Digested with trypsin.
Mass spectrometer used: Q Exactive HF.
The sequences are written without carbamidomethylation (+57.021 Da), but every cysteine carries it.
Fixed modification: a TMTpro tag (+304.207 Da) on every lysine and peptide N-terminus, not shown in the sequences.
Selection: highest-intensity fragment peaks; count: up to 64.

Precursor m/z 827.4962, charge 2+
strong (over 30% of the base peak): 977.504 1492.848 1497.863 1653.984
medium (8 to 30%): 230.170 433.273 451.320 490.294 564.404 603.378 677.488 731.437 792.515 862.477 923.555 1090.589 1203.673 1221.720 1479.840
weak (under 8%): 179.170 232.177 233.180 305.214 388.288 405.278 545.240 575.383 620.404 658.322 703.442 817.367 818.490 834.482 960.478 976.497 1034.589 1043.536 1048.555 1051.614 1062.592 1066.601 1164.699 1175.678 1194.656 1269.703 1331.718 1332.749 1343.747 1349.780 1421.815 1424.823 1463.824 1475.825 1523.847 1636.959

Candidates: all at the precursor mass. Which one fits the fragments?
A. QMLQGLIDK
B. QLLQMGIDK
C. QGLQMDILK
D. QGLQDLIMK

QGLQMDILK (C). Matched b and y ions: 6 for A, 4 for B, 16 for C and 10 for D.

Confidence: 99%
Fragment ions: 1653.98 p, 977.50 b6, 451.32 y1, 1090.59 b7, 433.27 b1, 677.49 y3, 1203.67 b8, 731.44 b4, 564.40 y2, 603.38 b3, 1221.72 y8, 923.56 y5, 792.52 y4, 490.29 b2, 862.48 b5, 1051.61 y6, 305.21 cleaved tag, 575.38 a3, 1062.59 a7, 405.28 a1, 703.44 a4, 818.49 p-H2O++, 1034.59 y6-NH3, 1164.70 y7, 960.48 b6-NH3, 1175.68 a8, 834.48 a5